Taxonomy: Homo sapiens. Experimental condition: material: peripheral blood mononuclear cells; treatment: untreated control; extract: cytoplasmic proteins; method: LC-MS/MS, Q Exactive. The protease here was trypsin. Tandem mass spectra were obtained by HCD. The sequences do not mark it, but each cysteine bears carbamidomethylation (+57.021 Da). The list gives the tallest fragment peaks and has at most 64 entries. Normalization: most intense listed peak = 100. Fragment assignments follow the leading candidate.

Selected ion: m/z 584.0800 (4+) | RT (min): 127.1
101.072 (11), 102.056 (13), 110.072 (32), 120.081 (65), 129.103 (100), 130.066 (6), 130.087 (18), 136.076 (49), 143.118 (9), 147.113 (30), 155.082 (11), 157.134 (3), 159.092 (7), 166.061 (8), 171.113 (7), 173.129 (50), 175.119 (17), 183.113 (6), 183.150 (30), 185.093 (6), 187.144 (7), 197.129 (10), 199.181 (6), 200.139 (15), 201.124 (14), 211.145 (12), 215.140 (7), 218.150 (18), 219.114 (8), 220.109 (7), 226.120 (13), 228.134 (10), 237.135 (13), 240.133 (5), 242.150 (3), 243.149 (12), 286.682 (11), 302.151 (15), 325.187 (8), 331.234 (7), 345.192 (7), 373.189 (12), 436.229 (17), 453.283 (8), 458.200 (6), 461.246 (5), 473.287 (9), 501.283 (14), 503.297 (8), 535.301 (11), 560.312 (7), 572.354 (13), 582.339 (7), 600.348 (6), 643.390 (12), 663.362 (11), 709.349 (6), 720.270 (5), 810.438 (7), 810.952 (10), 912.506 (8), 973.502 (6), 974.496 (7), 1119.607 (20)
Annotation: imm Q at 101.072, imm E at 102.056, imm F at 120.081, y1-H2O at 129.103, y1-NH3 at 130.087, imm Y at 136.076, y1 at 147.113, a2 at 183.150, y2-H2O at 200.139, y2-NH3 at 201.124, b2 at 211.145, y2 at 218.150, internal-FPG at 302.151, y3 at 331.234, internal-PGFA at 373.189, internal-PGFAK at 501.283, y10 2+ at 560.312, y15 2+ at 810.438, y10 at 1119.607
Peptide call: IPLN(deam)KFPGFAKPGTEQYLLAK
Conf.: likely
Alternative assignments: IPLNKFPGFAKPGTEQYLLAK selected as M+1, unlikely
The 1 Da shift has two readings: isotope or deamidation.
From protein: Sorting nexin-9 (SNX9, Q9Y5X1)
Residues: 203-223
Species: Homo sapiens